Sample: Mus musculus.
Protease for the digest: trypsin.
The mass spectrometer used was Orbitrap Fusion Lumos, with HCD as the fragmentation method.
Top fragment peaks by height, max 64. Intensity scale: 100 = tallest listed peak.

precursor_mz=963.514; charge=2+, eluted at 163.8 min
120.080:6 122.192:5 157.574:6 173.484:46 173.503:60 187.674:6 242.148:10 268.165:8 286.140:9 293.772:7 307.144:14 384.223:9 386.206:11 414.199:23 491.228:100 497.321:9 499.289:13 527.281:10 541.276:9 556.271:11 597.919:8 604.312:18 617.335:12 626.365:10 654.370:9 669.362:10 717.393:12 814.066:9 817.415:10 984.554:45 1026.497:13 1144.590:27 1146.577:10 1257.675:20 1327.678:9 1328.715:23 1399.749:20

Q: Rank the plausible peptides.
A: LGN[+0.9840]AGIAALC[+57.0215]PGLLLPSC[+57.0215]K, probable, 95%

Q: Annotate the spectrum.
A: y2 +C[+57.0215]K 307.14, y4 +PS 491.23, y5 +L 604.31, y6 +L 717.39, y9 +PGL 984.55, y10 +C[+57.0215] 1144.59, y11 +L 1257.68, y12 +A 1328.72, y13 +A 1399.75, b3 +LGN[+0.9840] 286.14, b5 +AG 414.20, b6 +I 527.28, b8 +AA 669.36, a5 386.21, a6 499.29, internal PGL 268.17

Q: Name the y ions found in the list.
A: y2, y4, y5, y6, y9, y10, y11, y12 and y13.